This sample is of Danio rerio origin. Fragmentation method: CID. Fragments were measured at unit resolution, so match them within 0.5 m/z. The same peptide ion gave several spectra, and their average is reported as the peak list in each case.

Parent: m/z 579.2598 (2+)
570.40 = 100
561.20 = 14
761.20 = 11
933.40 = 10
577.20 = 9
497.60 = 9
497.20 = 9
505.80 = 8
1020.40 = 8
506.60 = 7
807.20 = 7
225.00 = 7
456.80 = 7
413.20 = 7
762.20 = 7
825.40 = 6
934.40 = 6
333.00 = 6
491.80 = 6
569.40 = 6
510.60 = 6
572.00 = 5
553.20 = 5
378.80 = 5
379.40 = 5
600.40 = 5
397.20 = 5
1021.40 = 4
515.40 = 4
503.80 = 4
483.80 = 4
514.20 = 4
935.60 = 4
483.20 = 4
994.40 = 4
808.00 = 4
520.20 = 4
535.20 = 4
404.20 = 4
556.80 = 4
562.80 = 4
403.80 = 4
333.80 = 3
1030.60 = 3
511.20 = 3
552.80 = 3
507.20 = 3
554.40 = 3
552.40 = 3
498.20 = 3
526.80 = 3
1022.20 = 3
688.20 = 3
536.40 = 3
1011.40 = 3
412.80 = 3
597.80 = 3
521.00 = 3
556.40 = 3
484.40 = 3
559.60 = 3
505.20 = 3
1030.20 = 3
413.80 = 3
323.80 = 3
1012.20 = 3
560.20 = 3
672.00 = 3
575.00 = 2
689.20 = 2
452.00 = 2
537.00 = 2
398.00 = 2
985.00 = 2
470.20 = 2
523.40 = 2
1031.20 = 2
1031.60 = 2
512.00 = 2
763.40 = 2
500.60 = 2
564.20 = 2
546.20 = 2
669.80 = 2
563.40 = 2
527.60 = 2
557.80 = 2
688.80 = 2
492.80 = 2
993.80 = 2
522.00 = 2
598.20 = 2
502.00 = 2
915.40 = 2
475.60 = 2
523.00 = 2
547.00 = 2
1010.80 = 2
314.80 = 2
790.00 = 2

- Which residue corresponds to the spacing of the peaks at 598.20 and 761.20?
  Measured gap 163.00 versus residue mass 163.06: a match to tyrosine (Y).

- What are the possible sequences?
  HSGDYQHWK (secure)

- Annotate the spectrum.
  570.40 parent-H2O++
761.20 y5
933.40 y7
497.20 b8-H2O++
1020.40 y8
225.00 b2
762.20 y5 M+1
825.40 b7
934.40 y7 M+1
397.20 b4
1021.40 y8 M+1
688.20 b6
1011.40 b8
560.20 b5
470.20 y3
598.20 y4
915.40 y7-H2O

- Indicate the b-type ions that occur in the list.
  b2, b4, b5, b6, b7 and b8.